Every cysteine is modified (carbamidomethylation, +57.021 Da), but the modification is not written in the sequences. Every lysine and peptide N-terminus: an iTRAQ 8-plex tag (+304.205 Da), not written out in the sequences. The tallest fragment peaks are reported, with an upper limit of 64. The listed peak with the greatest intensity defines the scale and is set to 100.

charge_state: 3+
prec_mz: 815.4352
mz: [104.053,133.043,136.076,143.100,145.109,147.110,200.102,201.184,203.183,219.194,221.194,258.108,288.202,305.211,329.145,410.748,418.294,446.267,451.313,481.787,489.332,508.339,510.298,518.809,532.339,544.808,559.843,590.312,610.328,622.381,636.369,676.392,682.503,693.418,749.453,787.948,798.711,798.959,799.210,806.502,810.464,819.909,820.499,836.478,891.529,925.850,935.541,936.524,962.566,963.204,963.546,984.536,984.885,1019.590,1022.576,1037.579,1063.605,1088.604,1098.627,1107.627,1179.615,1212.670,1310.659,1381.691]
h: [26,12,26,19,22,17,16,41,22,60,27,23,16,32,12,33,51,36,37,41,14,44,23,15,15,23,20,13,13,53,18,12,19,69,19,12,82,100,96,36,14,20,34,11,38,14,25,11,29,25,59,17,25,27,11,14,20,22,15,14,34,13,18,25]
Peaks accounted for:
y1: 451.313
y2: 508.339
y3: 622.381
y4: 693.418
y5: 806.502
y6: 935.541
y7: 1063.605
b1: 418.294
b2: 489.332
b3: 636.369
b4: 749.453
b5: 820.499
b6: 891.529
b7: 962.566
b8: 1019.590
b9: 1179.615
b10: 1310.659
b11: 1381.691
y4-17: 676.392
AAG internal: 200.102
AQE internal: 329.145
immonium M: 104.053
immonium C(cam): 133.043
tag ion: 305.211
Assignment: LAM(ox)LAAAGCMAQELANGK
Assignment confidence: 0.99
PTMs: oxidation on M3
Calculated monoisotopic mass: 2443.2847 Da
Mass error: -0.4 ppm
Share of listed intensity explained: 39%
Cleavages seen: 17 of 17
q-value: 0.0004
Species: Phaeodactylum tricornutum
Order taken from the database: none

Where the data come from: Sample organism: Phaeodactylum tricornutum. Protein cleavage by trypsin. Instrument used: LTQ Orbitrap Velos.